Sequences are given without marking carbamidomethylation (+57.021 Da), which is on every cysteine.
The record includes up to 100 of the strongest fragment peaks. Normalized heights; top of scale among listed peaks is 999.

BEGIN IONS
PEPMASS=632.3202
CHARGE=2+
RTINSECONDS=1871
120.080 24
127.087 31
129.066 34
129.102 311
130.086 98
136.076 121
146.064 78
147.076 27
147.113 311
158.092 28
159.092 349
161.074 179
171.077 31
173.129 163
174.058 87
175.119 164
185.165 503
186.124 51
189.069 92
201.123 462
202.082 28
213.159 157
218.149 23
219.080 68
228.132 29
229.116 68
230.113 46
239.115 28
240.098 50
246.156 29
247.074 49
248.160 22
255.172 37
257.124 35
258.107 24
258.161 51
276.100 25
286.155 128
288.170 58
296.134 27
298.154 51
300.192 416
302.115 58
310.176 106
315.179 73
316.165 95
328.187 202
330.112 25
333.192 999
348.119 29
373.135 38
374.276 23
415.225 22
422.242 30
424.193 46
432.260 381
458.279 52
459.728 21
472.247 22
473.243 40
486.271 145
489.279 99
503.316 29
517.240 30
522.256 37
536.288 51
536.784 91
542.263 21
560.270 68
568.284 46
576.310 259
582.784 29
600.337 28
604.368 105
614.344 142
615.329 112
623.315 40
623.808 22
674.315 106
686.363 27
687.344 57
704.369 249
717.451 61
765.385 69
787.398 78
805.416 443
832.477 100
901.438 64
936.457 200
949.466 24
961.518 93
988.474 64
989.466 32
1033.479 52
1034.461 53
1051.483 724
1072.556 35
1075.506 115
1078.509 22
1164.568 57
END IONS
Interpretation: VLN[+0.9840]MTQSGSVAR (98%)
PTMs: deamidation on N3 | Share of listed intensity explained: 48% | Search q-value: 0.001 | Precursor neutral mass: 1262.626 Da | Order taken from the database: S9-V10
Labelled peaks: 175.119 y1, 246.156 y2, 432.260 y4, 489.279 y5, 576.310 y6, 704.369 y7, 805.416 y8, 936.457 y9, 1051.483 y10, 1164.568 y11, 582.784 y11++, 213.159 b2, 328.187 b3, 560.270 b5, 158.092 y1-NH3, 415.225 y4-NH3, 472.247 y5-NH3, 686.363 y7-H2O, 687.344 y7-NH3, 787.398 y8-H2O, 459.728 y9-H2O++, 1033.479 y10-H2O, 1034.461 y10-NH3, 517.240 y10-H2O++, 310.176 b3-H2O, 542.263 b5-H2O, 185.165 a2, 300.192 a3, 623.315 prec-H2O++, 623.808 prec-NH3++, 201.123 internal LN[+0.9840]-CO, 219.080 internal N[+0.9840]M-CO, 229.116 internal LN[+0.9840], 230.113 internal TQ, 247.074 internal N[+0.9840]M

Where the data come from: The sample: organism: Metallosphaera javensis and Candidatus Micrarchaeota ARM-1; material: whole cells; treatment: co-culture with symbiont ARM-1. Peptides were produced with trypsin as the protease. MS2 spectra: HCD, acquired on Orbitrap Exploris 480.